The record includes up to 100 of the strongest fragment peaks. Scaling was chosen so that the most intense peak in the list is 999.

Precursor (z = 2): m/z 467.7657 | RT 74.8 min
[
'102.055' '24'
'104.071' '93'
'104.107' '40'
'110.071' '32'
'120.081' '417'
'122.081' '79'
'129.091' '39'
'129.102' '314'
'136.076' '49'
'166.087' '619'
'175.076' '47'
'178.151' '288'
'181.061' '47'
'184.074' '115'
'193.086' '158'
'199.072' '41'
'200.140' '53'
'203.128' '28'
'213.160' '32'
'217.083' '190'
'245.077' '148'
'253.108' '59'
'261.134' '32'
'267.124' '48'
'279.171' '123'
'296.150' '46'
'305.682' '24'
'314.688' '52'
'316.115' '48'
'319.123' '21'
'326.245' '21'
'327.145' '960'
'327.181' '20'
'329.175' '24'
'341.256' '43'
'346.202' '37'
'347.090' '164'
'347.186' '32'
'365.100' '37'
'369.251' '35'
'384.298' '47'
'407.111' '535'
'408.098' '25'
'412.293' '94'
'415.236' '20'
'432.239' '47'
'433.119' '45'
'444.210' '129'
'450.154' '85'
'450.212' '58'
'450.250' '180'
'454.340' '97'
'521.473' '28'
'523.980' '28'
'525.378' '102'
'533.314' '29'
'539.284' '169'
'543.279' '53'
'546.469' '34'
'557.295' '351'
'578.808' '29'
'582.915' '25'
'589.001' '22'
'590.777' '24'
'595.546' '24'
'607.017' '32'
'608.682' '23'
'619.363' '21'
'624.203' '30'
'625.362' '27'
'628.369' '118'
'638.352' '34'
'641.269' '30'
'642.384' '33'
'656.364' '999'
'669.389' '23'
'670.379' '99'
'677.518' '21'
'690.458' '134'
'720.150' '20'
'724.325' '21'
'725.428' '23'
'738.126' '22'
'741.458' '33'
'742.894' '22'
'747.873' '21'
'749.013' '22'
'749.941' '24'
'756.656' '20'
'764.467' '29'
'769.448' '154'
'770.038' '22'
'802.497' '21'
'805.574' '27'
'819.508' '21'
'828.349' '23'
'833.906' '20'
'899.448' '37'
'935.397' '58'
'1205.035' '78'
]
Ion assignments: 166.09 [y1], 279.17 [y2], 690.46 [y6], 245.08 [b2], 316.12 [b3], 444.21 [b4], 557.30 [b5], 656.36 [b6], 769.45 [b7], 539.28 [b5-H2O], 638.35 [b6-H2O], 217.08 [a2], 628.37 [a6], 741.46 [a7], 326.25 [LVI internal], 341.26 [KLV internal], 412.29 [AKLV internal], 454.34 [KLVI internal], 102.06 [imm. E], 120.08 [imm. F]
Best candidate: DEAKLVIF, 99%
Modifications: none
Calculated monoisotopic mass: 933.5171 Da
Precursor mass error: -0.3 ppm
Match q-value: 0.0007
Protein match: Ubiquitin carboxyl-terminal hydrolase 13 (USP13, Q92995)
Protein positions: 135-142
Taxon: Homo sapiens
Neutral mass: 933.517 Da

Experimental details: Sampled organism(s): Homo sapiens. Conditions of this sample: strain: HCT116; material: colon cancer cells. The peptides were measured without protease digestion. Spectra from Orbitrap Fusion Lumos.